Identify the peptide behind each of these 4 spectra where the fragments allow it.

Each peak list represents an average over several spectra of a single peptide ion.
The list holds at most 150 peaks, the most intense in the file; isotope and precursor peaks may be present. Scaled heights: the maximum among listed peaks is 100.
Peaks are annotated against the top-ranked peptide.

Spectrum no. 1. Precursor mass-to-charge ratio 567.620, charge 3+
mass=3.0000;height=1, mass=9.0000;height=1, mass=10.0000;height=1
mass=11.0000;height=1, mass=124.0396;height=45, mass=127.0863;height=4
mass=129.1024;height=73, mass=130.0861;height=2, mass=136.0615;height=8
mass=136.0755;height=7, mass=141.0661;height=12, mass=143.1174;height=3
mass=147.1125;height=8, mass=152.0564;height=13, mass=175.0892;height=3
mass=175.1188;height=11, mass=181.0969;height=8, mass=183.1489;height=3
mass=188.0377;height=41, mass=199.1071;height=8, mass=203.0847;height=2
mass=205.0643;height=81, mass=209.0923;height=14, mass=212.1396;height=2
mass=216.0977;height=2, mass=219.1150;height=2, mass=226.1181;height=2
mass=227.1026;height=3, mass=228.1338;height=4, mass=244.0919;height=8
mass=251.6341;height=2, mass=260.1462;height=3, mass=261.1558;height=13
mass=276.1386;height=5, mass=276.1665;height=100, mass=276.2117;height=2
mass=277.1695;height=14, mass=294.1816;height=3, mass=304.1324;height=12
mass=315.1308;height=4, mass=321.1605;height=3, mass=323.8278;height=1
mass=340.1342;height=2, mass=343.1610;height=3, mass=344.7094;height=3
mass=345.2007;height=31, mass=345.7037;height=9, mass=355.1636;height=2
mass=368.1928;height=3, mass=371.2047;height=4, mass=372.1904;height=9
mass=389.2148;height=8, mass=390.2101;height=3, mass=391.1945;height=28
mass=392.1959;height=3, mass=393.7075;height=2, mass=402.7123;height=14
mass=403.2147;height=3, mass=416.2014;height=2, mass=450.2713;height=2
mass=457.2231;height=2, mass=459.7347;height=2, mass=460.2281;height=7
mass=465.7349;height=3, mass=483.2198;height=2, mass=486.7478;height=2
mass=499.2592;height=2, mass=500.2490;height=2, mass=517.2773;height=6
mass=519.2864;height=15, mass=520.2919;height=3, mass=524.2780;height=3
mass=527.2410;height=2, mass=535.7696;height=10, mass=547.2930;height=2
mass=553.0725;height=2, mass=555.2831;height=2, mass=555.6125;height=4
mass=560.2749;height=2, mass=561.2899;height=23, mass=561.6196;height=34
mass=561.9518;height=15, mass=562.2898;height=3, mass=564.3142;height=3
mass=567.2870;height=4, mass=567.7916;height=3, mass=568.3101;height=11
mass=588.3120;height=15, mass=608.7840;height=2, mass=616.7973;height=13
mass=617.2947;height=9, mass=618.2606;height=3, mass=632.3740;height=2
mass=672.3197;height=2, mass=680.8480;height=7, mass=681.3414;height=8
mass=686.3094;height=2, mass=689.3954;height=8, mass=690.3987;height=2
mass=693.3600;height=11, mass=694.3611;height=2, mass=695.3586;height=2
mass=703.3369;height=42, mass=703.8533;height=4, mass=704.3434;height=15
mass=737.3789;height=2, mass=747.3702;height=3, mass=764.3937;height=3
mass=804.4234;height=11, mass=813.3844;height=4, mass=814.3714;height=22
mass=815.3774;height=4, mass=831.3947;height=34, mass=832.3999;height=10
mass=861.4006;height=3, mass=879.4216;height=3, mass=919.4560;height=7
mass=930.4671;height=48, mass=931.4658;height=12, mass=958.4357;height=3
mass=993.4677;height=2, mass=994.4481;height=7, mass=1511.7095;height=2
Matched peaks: 175.12 y1 +R | 276.17 y2 +T | 391.19 y3 +N(+0.98) | 519.29 y4 +K | 260.15 y4^2+ | 632.37 y5 +L | 689.40 y6 +G | 345.20 y6^2+ | 804.42 y7 +N(+0.98) | 402.71 y7^2+ | 919.46 y8 +N(+0.98) | 460.23 y8^2+ | 560.27 y10^2+ +EA | 681.34 y12^2+ +KN | 227.10 b2 +EP | 251.63 y4-NH3^2+ | 393.71 y7-H2O^2+ | 486.75 y9-H2O^2+ | 608.78 y11-NH3^2+ | 209.09 b2-H2O | 450.27 b4-H2O | 564.31 b5-H2O | 693.36 b6-H2O | 764.39 b7-H2O | 879.42 b8-H2O | 994.45 b9-H2O | 199.11 a2 | 561.62 parent-H2O^3+ | 315.13 internal NEA | 372.19 internal KNE | 277.17 y2 13C | 345.70 y6^2+ 13C | 392.20 y3 13C | 403.21 y7^2+ 13C | 520.29 y4 13C | 561.95 parent-H2O^3+ 13C | 562.29 parent-H2O^3+ 13C2 | 690.40 y6 13C | 694.36 b6-H2O 13C
Match: EPIKNEAN(+0.98)N(+0.98)GLKN(+0.98)TR
Conf.: 0.99
Elemental formula: C70H117N21O28 | Calculated monoisotopic mass: 1699.8377 Da | Bond coverage: 11 of 14 | Species: Escherichia coli

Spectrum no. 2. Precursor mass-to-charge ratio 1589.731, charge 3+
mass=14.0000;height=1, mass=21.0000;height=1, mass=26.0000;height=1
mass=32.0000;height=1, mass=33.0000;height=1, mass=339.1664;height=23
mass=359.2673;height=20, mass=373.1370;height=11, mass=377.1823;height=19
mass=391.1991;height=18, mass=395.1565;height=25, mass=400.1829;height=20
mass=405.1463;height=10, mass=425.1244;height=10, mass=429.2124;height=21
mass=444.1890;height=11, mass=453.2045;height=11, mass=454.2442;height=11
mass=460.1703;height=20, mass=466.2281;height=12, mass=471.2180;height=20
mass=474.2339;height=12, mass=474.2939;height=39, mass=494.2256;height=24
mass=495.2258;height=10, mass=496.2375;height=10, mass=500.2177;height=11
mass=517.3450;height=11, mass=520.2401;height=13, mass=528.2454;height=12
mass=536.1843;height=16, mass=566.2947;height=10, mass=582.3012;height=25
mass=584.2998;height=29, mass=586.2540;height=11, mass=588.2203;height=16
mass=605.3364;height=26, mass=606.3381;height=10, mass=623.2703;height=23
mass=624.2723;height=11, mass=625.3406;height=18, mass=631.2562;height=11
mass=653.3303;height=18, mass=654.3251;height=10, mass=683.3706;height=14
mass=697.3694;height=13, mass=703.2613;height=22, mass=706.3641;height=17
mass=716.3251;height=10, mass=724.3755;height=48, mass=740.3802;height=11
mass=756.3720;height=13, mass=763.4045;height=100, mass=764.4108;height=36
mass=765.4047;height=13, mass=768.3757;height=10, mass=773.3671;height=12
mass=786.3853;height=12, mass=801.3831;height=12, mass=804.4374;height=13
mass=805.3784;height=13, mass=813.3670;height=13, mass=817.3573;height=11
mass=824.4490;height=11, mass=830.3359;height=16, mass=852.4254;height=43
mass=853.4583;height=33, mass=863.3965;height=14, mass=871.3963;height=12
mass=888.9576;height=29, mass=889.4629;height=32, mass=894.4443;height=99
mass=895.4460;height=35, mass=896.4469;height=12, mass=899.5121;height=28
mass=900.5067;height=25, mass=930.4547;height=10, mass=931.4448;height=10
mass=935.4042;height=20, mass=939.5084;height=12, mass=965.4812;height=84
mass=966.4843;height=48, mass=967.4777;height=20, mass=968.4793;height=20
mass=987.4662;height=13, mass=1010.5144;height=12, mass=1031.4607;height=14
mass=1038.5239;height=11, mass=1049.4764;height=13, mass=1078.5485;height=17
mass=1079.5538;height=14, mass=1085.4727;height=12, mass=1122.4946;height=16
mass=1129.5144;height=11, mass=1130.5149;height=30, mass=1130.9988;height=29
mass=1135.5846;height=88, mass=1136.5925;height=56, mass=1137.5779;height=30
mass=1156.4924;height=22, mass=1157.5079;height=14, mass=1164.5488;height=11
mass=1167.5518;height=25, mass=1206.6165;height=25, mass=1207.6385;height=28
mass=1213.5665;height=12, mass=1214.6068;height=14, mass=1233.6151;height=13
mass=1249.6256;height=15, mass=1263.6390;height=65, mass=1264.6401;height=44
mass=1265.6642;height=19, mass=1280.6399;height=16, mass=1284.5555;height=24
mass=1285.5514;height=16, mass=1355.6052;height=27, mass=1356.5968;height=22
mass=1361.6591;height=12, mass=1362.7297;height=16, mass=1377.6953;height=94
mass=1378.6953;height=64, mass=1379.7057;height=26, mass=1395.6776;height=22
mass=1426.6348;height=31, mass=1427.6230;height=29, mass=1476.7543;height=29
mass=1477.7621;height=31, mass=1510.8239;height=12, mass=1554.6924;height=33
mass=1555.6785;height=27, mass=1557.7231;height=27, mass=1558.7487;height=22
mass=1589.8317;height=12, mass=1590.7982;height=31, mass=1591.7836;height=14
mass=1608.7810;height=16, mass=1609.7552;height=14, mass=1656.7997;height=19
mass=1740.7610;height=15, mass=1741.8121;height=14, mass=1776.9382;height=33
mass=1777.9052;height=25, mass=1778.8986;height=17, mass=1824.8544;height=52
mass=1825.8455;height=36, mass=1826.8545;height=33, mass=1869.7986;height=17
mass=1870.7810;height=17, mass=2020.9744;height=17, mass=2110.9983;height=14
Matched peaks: 359.27 y3 +IVK | 474.29 y4 +D | 605.34 y5 +M | 763.40 y7 +GT | 894.44 y8 +M | 965.48 y9 +A | 1078.55 y10 +L | 1135.58 y11 +G | 1206.62 y12 +A | 1263.64 y13 +G | 1377.70 y14 +N | 1476.75 y15 +V | 1824.85 y18 +GC(+57.02)M | 588.22 b5 | 703.26 b6 +D | 1085.47 b9 +PRE | 1156.49 b10 +A | 1284.56 b11 +Q | 1355.61 b12 +A | 1426.63 b13 +A | 1554.69 b14 +Q | 1740.76 b15 +W | 1869.80 b16 +E | 935.40 b16^2+ | 1049.48 b18^2+ +LN(+0.98) | 1131.00 b19^2+ +Y | 474.23 y9-H2O^2+ | 1122.49 b19-NH3^2+ | 373.14 internal QED | 400.18 internal EAQA | 405.15 internal GTMD | 429.21 internal WEL | 444.19 internal QWE | 454.24 internal PREA | 460.17 internal SQED | 582.30 internal PREAQ | 653.33 internal PREAQA | 606.34 y5 13C | 654.33 internal PREAQA 13C | 764.41 y7 13C | 765.40 y7 13C2 | 895.45 y8 13C | 896.45 y8 13C2 | 966.48 y9 13C | 967.48 y9 13C2 | 968.48 y9 13C3 | 1079.55 y10 13C | 1136.59 y11 13C | 1137.58 y11 13C2 | 1157.51 b10 13C | 1207.64 y12 13C | 1264.64 y13 13C | 1265.66 y13 13C2 | 1285.55 b11 13C | 1356.60 b12 13C | 1378.70 y14 13C | 1379.71 y14 13C2 | 1427.62 b13 13C | 1477.76 y15 13C | 1555.68 b14 13C | 1825.85 y18 13C | 1826.85 y18 13C2 | 1870.78 b16 13C
Match: DQSQEDPREAQAAQWELN(+0.98)YVALDGNIGC(+57.02)MVNGAGLAMGTMDIVK
Conf.: 0.80
Competing matches: DQSQEDPREAQAAQWELNYVALDGN(+0.98)IGC(+57.02)MVNGAGLAMGTMDIVK - 0.20
These differ only in where the modification sits.
Species: Escherichia coli

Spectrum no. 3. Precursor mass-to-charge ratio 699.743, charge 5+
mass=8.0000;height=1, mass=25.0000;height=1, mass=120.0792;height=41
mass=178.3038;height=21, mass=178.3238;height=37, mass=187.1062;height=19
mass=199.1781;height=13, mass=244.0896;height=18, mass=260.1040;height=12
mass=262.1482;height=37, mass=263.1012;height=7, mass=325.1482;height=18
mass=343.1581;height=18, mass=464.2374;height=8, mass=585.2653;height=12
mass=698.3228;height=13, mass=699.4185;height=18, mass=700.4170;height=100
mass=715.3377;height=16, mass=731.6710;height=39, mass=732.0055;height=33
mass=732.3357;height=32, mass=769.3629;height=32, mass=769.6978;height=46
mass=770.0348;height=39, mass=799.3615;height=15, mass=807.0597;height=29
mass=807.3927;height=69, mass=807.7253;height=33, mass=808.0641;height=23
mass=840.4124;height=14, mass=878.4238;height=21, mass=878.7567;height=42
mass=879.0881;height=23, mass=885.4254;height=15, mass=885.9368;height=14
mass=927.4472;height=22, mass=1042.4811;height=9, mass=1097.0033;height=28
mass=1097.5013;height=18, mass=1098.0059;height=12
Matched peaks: 262.15 y2 +SR | 585.27 y5 +AHD | 799.36 y7 +DV | 927.45 y8 +K | 1042.48 y9 +D | 885.43 y16^2+ | 1097.00 y20^2+ | 731.67 y20^3+ | 769.36 y21^3+ +L | 807.06 y22^3+ +L | 878.42 y24^3+ +N(+0.98)V | 244.09 b2 +EN | 343.16 b3 +V | 715.34 b6 +MQL | 325.15 b3-H2O | 260.10 internal MQ | 263.10 internal FN(+0.98) | 120.08 Imm-F | 732.01 y20^3+ 13C | 732.34 y20^3+ 13C2 | 769.70 y21^3+ 13C | 770.03 y21^3+ 13C2 | 807.39 y22^3+ 13C | 807.73 y22^3+ 13C2 | 808.06 y22^3+ 13C3 | 878.76 y24^3+ 13C | 879.09 y24^3+ 13C2 | 885.94 y16^2+ 13C | 1097.50 y20^2+ 13C | 1098.01 y20^2+ 13C2
Match: ENVMQLFN(+0.98)VLLGDNHGLDIDTLDKDVAHDSR
Conf.: 0.85
Competing matches: ENVMQLFNVLLGDN(+0.98)HGLDIDTLDKDVAHDSR - 0.05
These differ only in where the modification sits.
Elemental formula: C149H236N42O53S | Calculated monoisotopic mass: 3493.6784 Da | Bond coverage: 13 of 30 | Species: Escherichia coli

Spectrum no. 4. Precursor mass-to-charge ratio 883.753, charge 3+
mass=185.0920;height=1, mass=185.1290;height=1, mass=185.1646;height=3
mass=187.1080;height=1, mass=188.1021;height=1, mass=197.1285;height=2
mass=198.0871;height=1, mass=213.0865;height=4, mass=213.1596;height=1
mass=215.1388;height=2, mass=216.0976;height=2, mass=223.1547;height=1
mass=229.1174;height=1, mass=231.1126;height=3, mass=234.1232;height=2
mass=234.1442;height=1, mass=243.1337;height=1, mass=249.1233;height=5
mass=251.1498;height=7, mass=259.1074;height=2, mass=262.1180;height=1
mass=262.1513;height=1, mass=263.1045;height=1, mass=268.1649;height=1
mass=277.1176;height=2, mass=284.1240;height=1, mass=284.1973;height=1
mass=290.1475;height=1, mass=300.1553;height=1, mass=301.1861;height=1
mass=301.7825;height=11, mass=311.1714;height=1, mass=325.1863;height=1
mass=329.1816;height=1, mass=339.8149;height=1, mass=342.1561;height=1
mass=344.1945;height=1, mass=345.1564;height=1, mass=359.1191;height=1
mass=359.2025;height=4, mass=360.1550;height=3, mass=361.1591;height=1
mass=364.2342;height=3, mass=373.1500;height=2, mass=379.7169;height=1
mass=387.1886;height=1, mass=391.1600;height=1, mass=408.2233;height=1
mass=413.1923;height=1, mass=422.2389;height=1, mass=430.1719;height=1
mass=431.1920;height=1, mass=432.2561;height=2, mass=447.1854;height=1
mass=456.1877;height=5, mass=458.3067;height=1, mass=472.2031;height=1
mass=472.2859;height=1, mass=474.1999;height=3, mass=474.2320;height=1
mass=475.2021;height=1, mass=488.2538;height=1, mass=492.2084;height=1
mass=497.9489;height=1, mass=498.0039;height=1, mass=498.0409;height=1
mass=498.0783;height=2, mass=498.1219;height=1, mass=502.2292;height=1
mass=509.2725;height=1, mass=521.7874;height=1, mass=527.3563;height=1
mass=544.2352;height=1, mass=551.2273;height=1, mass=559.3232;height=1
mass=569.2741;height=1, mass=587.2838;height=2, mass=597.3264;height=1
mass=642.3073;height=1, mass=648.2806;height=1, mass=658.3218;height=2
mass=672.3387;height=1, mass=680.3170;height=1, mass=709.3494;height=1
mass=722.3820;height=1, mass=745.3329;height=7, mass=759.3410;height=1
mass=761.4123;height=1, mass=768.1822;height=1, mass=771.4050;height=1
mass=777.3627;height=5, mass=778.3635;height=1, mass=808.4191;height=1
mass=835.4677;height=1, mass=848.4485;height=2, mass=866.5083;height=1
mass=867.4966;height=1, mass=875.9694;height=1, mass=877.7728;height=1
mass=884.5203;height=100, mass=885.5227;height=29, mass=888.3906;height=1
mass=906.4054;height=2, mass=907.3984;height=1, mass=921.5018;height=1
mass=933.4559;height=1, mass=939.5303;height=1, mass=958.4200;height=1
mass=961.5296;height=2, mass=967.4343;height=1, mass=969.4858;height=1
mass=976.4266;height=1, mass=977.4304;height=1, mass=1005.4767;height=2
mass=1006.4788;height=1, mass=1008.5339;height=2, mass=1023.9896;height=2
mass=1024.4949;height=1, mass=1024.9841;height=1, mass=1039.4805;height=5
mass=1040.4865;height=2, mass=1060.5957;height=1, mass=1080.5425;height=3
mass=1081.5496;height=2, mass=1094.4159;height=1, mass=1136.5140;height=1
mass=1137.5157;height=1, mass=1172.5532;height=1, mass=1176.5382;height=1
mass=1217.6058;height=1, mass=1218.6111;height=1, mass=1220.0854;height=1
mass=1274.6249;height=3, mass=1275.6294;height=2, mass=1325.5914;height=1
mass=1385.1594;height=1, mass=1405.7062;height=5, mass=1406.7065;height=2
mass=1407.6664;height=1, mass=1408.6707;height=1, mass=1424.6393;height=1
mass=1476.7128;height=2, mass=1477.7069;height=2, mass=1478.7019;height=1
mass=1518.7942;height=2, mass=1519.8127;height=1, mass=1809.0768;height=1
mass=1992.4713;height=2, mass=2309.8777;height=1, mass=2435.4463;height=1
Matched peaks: 262.15 y2 +SR | 359.20 y3 +P | 472.29 y4 +L | 559.32 y5 +S | 722.38 y6 +Y | 835.47 y7 +L | 1080.54 y10 +GGM | 1217.61 y11 +H | 1274.62 y12 +G | 259.11 b2 +E(-18.01)F | 373.15 b3 +N | 474.20 b4 +T | 587.28 b5 +I | 658.32 b6 +A | 456.19 b4-H2O | 569.27 b5-H2O | 231.11 a2 | 345.16 a3 | 284.20 internal IAV | 311.17 internal NTI-H2O | 329.18 internal NTI | 475.20 b4 13C | 1081.55 y10 13C | 1218.61 y11 13C | 1275.63 y12 13C
Match: E(-18.01)FNTIAVDDGIAM(+15.99)GHGGMLYSLPSR
Conf.: 0.99
Elemental formula: C115H177N31O37S2 | Calculated monoisotopic mass: 2648.2363 Da | Bond coverage: 14 of 24 | Species: Escherichia coli

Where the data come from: Species of origin: Escherichia coli. Fragmentation mode: HCD.